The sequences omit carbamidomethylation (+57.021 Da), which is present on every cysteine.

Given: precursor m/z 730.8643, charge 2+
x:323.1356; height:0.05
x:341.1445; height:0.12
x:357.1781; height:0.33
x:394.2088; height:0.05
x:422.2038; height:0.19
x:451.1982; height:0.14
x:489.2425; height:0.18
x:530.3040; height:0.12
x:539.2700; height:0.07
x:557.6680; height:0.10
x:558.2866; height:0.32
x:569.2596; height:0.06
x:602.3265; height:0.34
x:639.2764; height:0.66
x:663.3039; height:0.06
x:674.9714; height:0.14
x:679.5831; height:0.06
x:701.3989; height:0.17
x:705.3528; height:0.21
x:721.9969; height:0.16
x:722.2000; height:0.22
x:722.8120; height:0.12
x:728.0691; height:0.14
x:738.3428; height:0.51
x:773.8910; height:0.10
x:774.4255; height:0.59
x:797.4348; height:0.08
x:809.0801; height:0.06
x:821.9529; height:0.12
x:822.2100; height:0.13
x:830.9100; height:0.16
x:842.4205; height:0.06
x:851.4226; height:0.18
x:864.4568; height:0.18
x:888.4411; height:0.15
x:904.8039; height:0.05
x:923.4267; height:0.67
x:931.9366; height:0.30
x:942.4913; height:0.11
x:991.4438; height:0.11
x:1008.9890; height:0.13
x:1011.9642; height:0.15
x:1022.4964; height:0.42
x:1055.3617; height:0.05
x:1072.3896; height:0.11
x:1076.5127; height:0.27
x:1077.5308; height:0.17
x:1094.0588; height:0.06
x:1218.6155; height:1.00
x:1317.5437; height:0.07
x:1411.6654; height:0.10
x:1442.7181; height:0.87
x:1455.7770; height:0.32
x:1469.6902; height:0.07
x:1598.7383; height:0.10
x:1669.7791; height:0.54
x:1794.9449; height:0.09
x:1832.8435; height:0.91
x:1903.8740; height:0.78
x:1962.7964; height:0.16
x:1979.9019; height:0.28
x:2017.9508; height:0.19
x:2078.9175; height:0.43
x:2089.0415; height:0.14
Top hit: QNPVVSMFPGEAGK, very likely
Mods: none
Elemental formula: C64H101N17O20S
Monoisotopic mass: 1459.7129 Da
Intensity explained: 19%
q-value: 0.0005
From protein: Protein DD3-3 (NEMVEDRAFT_v1g190366, A7SJ97)
Protein positions: 364-377
Matched peaks: b3-NH3 = 323.1356, b4-NH3 = 422.2038, y6 = 558.2866, y7 = 705.3528, y9 = 923.4267, y10 = 1022.4964, y12 = 1218.6155

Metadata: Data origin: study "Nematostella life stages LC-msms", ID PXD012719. Sample organism: Nematostella vectensis. Proteins were proteolysed with trypsin. Instrument of acquisition: Q Exactive. Processing: isotope clusters collapsed and converted to charge 1; other peaks left as measured.